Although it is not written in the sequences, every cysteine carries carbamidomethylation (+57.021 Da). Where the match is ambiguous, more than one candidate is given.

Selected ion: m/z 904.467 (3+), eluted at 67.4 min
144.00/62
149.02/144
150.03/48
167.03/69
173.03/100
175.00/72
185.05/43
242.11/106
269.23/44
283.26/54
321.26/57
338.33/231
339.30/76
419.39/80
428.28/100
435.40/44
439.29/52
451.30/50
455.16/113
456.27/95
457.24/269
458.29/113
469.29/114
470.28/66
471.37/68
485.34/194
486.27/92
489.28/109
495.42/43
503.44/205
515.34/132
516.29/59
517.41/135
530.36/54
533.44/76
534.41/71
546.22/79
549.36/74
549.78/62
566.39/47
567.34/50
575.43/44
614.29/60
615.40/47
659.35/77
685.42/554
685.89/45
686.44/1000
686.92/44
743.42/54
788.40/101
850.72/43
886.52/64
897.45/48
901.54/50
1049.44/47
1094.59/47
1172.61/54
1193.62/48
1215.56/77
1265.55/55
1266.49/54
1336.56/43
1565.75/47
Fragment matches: 489.28 is y5; 546.22 is y6; 659.35 is y7; 788.40 is y8; 901.54 is y9; 451.30 is y9++; 1215.56 is y13; 185.05 is b2; 242.11 is b3; 167.03 is b2-H2O; 566.39 is b7-H2O; 485.34 is a6
Potential peptides:
1. ALGTGLAYDETYAGIGSGIIELGPSTGK: 0.90
Explained intensity: 16%
Protein match: Peptidase (Nmar_1648, A9A1M9)
Position in protein: 444-471
Species: Nitrosopumilus maritimus

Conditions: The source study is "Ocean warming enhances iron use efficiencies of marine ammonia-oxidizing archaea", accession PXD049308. organism=Nitrosopumilus maritimus SCM1. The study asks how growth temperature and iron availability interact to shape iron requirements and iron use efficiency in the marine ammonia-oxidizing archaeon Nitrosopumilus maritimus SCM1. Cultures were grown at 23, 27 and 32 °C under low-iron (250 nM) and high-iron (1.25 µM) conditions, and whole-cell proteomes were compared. Recorded for this sample: strain: SCM1; material: whole cells; medium: trace metal clean medium with 1 mM ammonia. The proteins underwent trypsin digestion. The data come from Orbitrap Fusion. Fragment tolerance: 0.5 m/z.